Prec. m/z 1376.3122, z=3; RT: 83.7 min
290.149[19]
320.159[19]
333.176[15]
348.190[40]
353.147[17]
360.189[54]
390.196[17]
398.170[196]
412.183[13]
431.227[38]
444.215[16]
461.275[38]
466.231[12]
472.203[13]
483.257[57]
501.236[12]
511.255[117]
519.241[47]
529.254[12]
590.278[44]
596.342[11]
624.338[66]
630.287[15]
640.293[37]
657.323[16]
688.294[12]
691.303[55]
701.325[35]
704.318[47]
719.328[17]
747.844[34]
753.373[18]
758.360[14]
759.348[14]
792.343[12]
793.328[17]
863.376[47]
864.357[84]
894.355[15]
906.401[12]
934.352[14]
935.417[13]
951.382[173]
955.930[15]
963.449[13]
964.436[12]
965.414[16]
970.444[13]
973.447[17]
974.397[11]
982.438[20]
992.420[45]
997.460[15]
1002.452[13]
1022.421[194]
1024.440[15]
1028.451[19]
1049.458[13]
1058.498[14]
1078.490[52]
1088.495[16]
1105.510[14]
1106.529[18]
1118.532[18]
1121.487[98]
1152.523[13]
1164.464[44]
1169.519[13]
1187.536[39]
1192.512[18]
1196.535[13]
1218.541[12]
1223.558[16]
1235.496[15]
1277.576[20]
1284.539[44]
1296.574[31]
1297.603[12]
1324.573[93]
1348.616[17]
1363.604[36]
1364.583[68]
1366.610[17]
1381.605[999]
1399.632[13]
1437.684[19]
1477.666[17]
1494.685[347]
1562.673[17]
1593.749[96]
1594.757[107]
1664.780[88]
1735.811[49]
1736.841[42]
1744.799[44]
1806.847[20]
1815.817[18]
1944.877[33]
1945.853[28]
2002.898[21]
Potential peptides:
#1 YAYIIENDGFTEKAEAEGATFAAAVLPYVASC(+57.02)NAE(+57.02)DAK 35%
#2 YAYIIENDGFTEKAEAEGATFAAAVLPYVASC(+57.02)NAED(+57.02)AK 35%
#3 none of these 30%
The fragments leave the site open.
Interpreted peaks (best match):
mz,ion
333.176,y3+
519.241,y4+
590.278,y5+
704.318,y6+
864.357,y7+
951.382,y8+
1022.421,y9+
1121.487,y10+
1284.539,y11+
1381.605,y12+
691.303,y12++
1494.685,y13+
747.844,y13++
1593.749,y14+
1664.780,y15+
1735.811,y16+
1806.847,y17+
398.170,b3+
511.255,b4+
624.338,b5+
753.373,b6+
982.438,b8+
1744.799,b15+
1815.817,b16+
1944.877,b17+
1196.535,b22++
501.236,y4-H2O+
934.352,y8-NH3+
1363.604,y12-H2O+
1364.583,y12-NH3+
1477.666,y13-NH3+
964.436,b8-H2O+
965.414,b8-NH3+
1169.519,b10-NH3+
1399.632,b12-NH3+
1028.451,b19-NH3++
1078.490,b20-H2O++
1152.523,b21-NH3++
1187.536,b22-H2O++
1223.558,b23-NH3++
483.257,a4+
596.342,a5+
290.149,int(FAA)
320.159,int(ATF)
348.190,int(AYI)
360.189,int(PYV)
431.227,int(PYVA)
461.275,int(AYII)
472.203,int(IEND)
1594.757,y14+ isotope

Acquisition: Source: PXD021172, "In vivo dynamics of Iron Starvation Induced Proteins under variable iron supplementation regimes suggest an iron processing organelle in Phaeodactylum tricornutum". The sample originates from Phaeodactylum tricornutum. The sample: material: cells. The proteins underwent trypsin digestion. The mass spectrometer was Q Exactive Plus.